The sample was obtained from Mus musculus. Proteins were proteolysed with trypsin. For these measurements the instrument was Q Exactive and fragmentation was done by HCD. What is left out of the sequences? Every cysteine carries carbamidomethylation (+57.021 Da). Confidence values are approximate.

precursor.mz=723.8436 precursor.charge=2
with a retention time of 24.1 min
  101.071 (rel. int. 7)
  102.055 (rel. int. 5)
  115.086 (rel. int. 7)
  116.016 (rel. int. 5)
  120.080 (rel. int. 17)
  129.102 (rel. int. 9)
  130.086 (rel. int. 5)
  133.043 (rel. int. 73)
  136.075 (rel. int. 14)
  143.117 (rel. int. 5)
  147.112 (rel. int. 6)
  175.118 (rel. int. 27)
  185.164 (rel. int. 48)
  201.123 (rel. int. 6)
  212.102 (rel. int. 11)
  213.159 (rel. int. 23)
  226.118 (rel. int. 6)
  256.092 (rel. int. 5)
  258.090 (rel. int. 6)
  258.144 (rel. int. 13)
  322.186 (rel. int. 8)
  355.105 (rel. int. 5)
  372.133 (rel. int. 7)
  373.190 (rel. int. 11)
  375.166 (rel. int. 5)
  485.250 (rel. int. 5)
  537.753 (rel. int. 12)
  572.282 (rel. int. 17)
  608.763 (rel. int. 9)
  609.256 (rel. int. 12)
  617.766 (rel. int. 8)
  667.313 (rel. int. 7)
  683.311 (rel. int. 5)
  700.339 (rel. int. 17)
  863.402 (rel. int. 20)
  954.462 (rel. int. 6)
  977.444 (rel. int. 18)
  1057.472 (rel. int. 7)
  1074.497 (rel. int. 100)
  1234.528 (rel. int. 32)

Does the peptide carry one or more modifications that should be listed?
None to report.

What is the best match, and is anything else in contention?
LVCPNYQSYFR
How sure: 0.99
Other contenders: none found

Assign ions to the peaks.
101.071 -> immonium Q, 120.080 -> immonium F, 133.043 -> immonium C(cam), 136.075 -> immonium Y, 175.118 -> y1, 185.164 -> a2, 212.102 -> internal PN, 213.159 -> b2, 258.090 -> internal CP, 322.186 -> y2, 372.133 -> internal CPN, 373.190 -> b3, 375.166 -> internal PNY, 485.250 -> y3, 537.753 -> y8²⁺, 572.282 -> y4, 608.763 -> y9-H2O²⁺, 609.256 -> y9-NH3²⁺, 617.766 -> y9²⁺, 683.311 -> y5-NH3, 700.339 -> y5, 863.402 -> y6, 977.444 -> y7, 1057.472 -> y8-NH3, 1074.497 -> y8, 1234.528 -> y9

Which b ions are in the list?
b2 and b3.

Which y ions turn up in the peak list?
y1, y2, y3, y4, y5, y6, y7, y8 and y9.